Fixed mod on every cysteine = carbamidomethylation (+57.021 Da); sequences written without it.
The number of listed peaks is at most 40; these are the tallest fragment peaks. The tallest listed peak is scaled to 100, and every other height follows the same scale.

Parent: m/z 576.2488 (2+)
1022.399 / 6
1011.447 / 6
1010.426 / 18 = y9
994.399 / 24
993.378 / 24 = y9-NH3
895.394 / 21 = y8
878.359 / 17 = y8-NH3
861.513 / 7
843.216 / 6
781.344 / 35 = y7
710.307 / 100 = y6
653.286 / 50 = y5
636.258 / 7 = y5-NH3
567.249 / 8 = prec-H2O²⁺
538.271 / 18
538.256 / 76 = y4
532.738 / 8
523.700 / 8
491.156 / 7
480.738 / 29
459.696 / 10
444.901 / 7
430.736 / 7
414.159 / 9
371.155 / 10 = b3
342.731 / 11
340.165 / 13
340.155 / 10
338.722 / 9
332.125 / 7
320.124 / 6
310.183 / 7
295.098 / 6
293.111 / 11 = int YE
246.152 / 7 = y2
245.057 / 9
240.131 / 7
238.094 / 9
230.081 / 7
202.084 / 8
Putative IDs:
1) (+42.01)-VDNAGDYEAR, probability 99%
Mods: acetylation on the N-terminus
Theoretical neutral mass: 1150.4891 Da
Error: -5.2 ppm
Taxon: Bos taurus
Precursor neutral mass: 1150.483 Da
Order taken from the database: Y7-E8, A9-R10

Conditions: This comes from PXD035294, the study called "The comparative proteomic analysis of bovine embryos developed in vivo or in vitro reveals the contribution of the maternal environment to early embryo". Source species: Bos taurus. The protein sample was treated with trypsin for digestion. The spectra were recorded on timsTOF.